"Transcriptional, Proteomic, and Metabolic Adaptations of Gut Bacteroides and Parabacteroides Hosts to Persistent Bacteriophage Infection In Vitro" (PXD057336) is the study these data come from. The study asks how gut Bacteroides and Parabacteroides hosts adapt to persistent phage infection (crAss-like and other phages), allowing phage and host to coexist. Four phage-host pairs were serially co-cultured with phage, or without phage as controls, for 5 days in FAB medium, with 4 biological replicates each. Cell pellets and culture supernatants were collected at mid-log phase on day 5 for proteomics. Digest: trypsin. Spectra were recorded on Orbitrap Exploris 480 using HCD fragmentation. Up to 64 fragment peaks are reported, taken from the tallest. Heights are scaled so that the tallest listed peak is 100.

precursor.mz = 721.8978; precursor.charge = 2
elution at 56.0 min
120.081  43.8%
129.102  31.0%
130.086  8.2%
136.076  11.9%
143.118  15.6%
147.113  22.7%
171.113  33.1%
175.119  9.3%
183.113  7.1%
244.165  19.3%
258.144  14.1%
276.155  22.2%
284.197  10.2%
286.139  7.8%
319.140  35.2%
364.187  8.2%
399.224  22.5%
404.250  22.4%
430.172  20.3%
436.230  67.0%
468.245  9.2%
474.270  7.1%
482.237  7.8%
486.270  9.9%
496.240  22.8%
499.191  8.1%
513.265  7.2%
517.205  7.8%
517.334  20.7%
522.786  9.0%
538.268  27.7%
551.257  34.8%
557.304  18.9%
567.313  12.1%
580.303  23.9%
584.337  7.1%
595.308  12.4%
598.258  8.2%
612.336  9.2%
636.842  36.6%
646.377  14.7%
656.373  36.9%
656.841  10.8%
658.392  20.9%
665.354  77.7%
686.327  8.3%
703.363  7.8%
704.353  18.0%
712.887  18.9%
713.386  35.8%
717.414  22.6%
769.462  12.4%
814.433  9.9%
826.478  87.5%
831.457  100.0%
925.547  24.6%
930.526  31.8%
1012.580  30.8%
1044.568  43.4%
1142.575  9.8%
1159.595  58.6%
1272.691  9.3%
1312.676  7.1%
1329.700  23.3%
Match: IGLDNVNAELKEK, probability 99%
Formula: C62H107N17O22
Precursor error: +2.3 ppm
Cleavages seen: 12 of 12
Matched peaks:
m/z 147.113: y1
m/z 276.155: y2
m/z 404.250: y3
m/z 517.334: y4
m/z 646.377: y5
m/z 717.414: y6
m/z 831.457: y7
m/z 930.526: y8
m/z 1044.568: y9
m/z 522.786: y9^2+
m/z 1159.595: y10
m/z 580.303: y10^2+
m/z 636.842: y11^2+
m/z 1329.700: y12
m/z 665.354: y12^2+
m/z 171.113: b2
m/z 284.197: b3
m/z 399.224: b4
m/z 513.265: b5
m/z 612.336: b6
m/z 129.102: y1-18
m/z 130.086: y1-17
m/z 258.144: y2-18
m/z 814.433: y7-17
m/z 1142.575: y10-17
m/z 1312.676: y12-17
m/z 656.841: y12-17^2+
m/z 496.240: b5-17
m/z 595.308: b6-17
m/z 143.118: a2
m/z 584.337: a6
m/z 712.887: precursor-18^2+
m/z 713.386: precursor-17^2+
m/z 286.139: int. GLD